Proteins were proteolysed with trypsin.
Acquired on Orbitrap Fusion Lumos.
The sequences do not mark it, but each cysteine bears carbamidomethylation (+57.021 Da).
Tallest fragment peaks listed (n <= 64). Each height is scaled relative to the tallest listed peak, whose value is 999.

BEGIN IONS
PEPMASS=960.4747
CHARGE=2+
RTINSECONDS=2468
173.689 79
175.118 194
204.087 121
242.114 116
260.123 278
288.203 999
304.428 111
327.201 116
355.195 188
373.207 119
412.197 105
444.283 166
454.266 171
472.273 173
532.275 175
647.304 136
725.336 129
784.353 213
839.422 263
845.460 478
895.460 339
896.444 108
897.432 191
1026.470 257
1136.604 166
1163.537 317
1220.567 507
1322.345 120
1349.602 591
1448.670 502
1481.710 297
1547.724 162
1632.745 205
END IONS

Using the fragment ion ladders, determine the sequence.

The precursor's neutral mass is 1918.935 Da, given m/z 960.4747 and charge 2+.

y series, C-terminal residue first, counted from water plus a proton (19.018):
y1 175.118: +156.100 = R
y2 288.203: +113.085 = L/I
y4 532.275: +244.072 = tentatively D + E, or M(+15.99) + P, order unknown
y5 647.304: +115.029 = D
y6 784.353: +137.049 = H
y7 897.432: +113.079 = L/I
y8 1026.470: +129.038 = E
y9 1163.537: +137.067 = H
y10 1220.567: +57.030 = G
y11 1349.602: +129.035 = E
y12 1448.670: +99.068 = V
y13 1547.724: +99.054 = V
Step from the last y ion to MH+: 372.22 = an open gap

With a proton (1.007) as the starting point, the b ladder from the N-terminus reads:
b(n) 260.123: +259.116 = tentatively C(+57.02) + V, or K + M, or M + Q, order unknown
b(n) 373.207: +113.084 = L/I
b(n) 472.273: +99.066 = V
b(n) 1136.604: +664.331 = an open gap
b(n) 1632.745: +496.141 = an open gap
From the last b ion to the whole peptide (MH+, less water): 269.19 = tentatively L/I + R, order unknown

Partial sequence: {259.116}LVVEGHELHD{244.072}LR. I and L are not distinguished.

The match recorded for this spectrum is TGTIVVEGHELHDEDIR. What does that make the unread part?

Gap 259.116 -> TGT (259.117)
Gap 244.072 -> ED (244.070)
Peptide mass: 1918.938 Da (calculated).

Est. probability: 99%
Identified fragments: 175.118 = y1 | 242.114 = b3-H2O | 260.123 = b3 | 288.203 = y2 | 355.195 = b4-H2O | 373.207 = b4 | 444.283 = a5 | 454.266 = b5-H2O | 472.273 = b5 | 532.275 = y4 | 647.304 = y5 | 784.353 = y6 | 897.432 = y7 | 1026.470 = y8 | 1136.604 = b11 | 1163.537 = y9 | 1220.567 = y10 | 1349.602 = y11 | 1448.670 = y12 | 1547.724 = y13 | 1632.745 = b15